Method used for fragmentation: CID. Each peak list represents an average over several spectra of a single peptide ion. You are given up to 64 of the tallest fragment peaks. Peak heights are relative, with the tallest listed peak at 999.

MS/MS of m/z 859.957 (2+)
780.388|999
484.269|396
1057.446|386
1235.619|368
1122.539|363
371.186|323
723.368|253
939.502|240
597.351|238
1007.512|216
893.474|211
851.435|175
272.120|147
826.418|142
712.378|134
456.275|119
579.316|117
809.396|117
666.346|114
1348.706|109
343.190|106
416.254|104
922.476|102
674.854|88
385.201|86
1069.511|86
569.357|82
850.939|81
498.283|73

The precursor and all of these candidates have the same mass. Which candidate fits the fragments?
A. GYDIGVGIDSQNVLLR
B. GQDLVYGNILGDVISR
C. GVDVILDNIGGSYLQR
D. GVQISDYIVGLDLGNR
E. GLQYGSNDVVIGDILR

It is C, GVDVILDNIGGSYLQR. Matching the b and y ions to the spectrum gives 0 for A, 0 for B, 18 for C, 0 for D and 0 for E.

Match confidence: secure
Ions assigned:
272.120 → b3
343.190 → a4
371.186 → b4
416.254 → y3
456.275 → a5
484.269 → b5
569.357 → a6
579.316 → y4
597.351 → b6
666.346 → y5
674.854 → y12++
712.378 → b7
723.368 → y6
780.388 → y7
809.396 → b8-NH3
826.418 → b8
850.939 → p-H2O++
851.435 → p-NH3++
893.474 → y8
922.476 → b9-NH3
939.502 → b9
1007.512 → y9
1122.539 → y10
1235.619 → y11
1348.706 → y12